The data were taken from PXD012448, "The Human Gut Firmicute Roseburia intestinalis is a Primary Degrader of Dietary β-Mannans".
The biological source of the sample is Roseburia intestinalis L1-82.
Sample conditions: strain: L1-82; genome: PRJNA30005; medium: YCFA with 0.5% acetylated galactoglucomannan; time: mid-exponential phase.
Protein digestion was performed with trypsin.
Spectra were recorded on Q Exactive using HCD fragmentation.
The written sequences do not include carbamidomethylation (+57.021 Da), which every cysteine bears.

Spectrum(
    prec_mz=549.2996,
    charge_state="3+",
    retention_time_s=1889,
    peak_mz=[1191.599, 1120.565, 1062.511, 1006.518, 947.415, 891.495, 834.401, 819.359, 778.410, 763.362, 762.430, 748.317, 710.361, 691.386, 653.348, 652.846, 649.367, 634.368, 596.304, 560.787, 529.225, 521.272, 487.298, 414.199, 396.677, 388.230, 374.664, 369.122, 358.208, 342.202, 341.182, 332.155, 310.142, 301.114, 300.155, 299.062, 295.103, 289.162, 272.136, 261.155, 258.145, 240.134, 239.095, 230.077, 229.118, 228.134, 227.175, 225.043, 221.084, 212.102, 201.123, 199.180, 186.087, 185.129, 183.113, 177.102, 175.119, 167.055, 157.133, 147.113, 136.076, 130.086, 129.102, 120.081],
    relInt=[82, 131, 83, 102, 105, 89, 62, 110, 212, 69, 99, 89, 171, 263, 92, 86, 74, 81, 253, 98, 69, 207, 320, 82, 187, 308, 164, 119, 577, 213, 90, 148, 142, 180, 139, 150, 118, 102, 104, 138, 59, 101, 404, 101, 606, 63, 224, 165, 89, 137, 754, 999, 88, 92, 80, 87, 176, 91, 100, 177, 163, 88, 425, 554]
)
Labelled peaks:
147.11	y1 +K
261.16	y2 +N
358.21	y3 +P
521.27	y4 +Y
649.37	y5 +K
778.41	y6 +E
891.50	y7 +I
1006.52	y8 +D
1120.57	y9 +N
560.79	y9(2+)
1191.60	y10 +A
596.30	y10(2+)
652.85	y11(2+) +L
710.36	y12(2+) +D
227.18	b2 +LL
342.20	b3 +D
129.10	y1-H2O
130.09	y1-NH3
341.18	y3-NH3
199.18	a2
300.16	internal DLA
301.11	internal AND
414.20	internal DLAN
136.08	Y immonium
653.35	y11(2+) isotope
Proposed peptide: LLDLANDIEKYPNK (confidence 0.99)
Calculated monoisotopic mass: 1644.8723 Da; Mass error: +2.8 ppm; Bonds covered: 12 of 13; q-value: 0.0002; From protein: Aspartate carbamoyltransferase (pyrB, A0AAQ2UB41); Protein positions: 18-31; Order taken from the database: none